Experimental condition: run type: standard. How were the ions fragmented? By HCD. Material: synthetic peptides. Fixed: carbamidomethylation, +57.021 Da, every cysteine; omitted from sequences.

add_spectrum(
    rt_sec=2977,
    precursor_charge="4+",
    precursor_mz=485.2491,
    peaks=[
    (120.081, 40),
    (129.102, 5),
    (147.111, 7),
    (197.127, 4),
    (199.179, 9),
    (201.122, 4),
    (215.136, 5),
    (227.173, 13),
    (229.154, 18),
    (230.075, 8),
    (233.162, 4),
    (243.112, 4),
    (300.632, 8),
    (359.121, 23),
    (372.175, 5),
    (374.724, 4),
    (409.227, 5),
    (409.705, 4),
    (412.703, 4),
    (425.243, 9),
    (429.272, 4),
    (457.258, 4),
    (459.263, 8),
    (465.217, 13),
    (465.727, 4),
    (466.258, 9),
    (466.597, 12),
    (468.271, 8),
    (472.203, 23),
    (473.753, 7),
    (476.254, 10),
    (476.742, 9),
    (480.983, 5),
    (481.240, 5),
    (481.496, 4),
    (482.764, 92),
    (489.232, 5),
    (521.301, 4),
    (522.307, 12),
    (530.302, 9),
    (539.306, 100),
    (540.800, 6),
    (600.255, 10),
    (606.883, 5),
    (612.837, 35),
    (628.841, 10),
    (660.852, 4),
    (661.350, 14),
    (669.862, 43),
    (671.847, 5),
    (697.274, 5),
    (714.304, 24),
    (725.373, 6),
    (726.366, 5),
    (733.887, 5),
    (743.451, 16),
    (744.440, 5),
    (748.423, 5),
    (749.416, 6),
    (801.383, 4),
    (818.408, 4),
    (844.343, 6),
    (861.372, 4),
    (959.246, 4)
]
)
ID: NDEIQNFIDTLHHTLK, 99%
Modified residues: none; Formula: C85H132N24O28; Monoisotopic mass: 1936.9643 Da; Share of listed intensity explained: 64%; Order taken from the database: N1-D2, L11-L15
Peaks accounted for: y(1) (147.111); y(6) 2+ (374.724); y(7) 2+ (425.243); y(8) 2+ (482.764); y(9) 2+ (539.306); y(10) 2+ (612.837); y(11) 2+ (669.862); y(12) 2+ (733.887); b(2) (230.075); b(3) (359.121); b(4) (472.203); b(5) (600.255); b(6) (714.304); b(7) (861.372); y(1)-H2O (129.102); y(8)-H2O 2+ (473.753); y(9)-H2O 2+ (530.302); y(11)-H2O 2+ (660.852); y(11)-NH3 2+ (661.350); y(12)-NH3 2+ (725.373); b(6)-NH3 (697.274); b(7)-NH3 (844.343); precursor-NH3 4+ (480.983); Imm-F (120.081)